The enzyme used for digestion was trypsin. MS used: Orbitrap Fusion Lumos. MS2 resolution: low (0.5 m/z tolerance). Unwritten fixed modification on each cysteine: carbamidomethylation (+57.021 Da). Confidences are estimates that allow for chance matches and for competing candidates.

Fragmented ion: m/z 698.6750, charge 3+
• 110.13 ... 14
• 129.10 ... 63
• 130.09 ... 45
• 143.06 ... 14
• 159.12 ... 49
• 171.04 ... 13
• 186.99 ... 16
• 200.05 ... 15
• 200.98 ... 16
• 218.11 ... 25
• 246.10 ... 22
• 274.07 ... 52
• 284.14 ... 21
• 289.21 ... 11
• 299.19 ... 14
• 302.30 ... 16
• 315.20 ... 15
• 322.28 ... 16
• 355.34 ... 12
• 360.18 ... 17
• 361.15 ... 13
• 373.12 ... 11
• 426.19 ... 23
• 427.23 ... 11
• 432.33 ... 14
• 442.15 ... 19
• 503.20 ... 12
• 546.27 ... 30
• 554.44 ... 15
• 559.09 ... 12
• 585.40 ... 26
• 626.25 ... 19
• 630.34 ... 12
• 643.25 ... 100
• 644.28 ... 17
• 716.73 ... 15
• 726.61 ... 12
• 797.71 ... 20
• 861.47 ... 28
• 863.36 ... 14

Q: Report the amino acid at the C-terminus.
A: Lysine (K)

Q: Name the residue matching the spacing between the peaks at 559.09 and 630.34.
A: Gap: 71.25 | Match: alanine (A) | Residue mass: 71.04

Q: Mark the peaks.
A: 218.11 (y2 +AK); 289.21 (y3 +A); 360.18 (y4 +A); 546.27 (y5 +W); 643.25 (y6 +P); 322.28 (y6 2+); 861.47 (y8 +SM); 274.07 (b3 +TGD); 559.09 (b5 +WV); 630.34 (b6 +A); 726.61 (b13 2+); 129.10 (y1-H2O); 626.25 (y6-NH3); 442.15 (b4-H2O); 246.10 (a3); 644.28 (y6 isotope)

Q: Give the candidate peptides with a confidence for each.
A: TGDWVAKWTSTSMPWAAAK, very strong

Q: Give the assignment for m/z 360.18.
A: That's y4 at m/z 360.18, in other words the last 4 residues (AAAK), charge 1+.

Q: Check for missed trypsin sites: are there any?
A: No cut occurred after K7, so the count is 1.

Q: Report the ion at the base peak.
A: m/z 643.25 is labelled y6, which refers to the last 6 residues (PWAAAK), charge 1+.